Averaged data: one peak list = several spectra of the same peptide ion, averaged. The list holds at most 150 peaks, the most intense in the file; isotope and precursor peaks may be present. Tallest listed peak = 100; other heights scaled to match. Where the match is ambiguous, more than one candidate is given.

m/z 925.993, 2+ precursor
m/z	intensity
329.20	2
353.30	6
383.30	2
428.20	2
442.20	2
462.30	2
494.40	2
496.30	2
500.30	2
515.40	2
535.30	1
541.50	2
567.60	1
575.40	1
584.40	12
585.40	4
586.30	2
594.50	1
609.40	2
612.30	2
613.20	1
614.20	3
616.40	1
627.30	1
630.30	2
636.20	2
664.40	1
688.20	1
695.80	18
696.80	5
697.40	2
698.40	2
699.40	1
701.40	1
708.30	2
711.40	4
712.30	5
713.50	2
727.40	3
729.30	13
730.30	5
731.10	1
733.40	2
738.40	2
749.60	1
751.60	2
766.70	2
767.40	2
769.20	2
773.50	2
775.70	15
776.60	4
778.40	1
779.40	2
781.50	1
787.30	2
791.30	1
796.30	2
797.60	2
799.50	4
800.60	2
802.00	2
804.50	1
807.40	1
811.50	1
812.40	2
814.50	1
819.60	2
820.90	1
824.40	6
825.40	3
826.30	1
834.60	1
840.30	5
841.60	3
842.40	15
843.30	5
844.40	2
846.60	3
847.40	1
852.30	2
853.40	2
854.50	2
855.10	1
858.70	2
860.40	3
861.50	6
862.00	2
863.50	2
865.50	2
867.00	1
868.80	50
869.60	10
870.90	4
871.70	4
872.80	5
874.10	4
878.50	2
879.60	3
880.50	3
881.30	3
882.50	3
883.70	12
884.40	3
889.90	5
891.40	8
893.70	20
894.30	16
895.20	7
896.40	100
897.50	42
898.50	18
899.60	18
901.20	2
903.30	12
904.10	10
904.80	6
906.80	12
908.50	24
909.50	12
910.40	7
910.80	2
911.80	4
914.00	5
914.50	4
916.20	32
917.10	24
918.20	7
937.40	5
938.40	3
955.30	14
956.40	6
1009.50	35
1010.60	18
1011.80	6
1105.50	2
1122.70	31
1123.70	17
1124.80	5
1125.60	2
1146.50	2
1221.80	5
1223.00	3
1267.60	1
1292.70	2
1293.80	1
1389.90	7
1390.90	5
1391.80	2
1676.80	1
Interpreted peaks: 584.40 -> y5, 799.50 -> y7, 896.40 -> y8, 1009.50 -> y9, 1122.70 -> y10, 1221.80 -> y11, 1389.90 -> y13, 695.80 -> y13++, 775.70 -> y14++, 868.80 -> y16++, 630.30 -> b6, 729.30 -> b7, 842.40 -> b8, 878.50 -> y8-H2O, 879.60 -> y8-NH3, 711.40 -> b7-H2O, 824.40 -> b8-H2O, 937.40 -> b9-H2O, 585.40 -> y5 iso1, 730.30 -> b7 iso1, 800.60 -> y7 iso1, 825.40 -> b8-H2O iso1, 843.30 -> b8 iso1, 897.50 -> y8 iso1, 938.40 -> b9-H2O iso1, 1010.60 -> y9 iso1, 1123.70 -> y10 iso1, 1223.00 -> y11 iso1, 1390.90 -> y13 iso1
Peptide: DGEC[+57.0215]PAVIIPSKPLAQR
Match probability: 99%
PTMs: carbamidomethylation on C4 | Monoisotopic mass: 1849.9720 Da | Explained intensity: 46% | Taxon: Rattus norvegicus | Stretches of unproven order: G2-E3, P5-A6, S11-K12, P13-R17

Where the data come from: The material is from Rattus norvegicus. Fragmentation type: CID. Expect fragment mass errors of up to 0.5 m/z.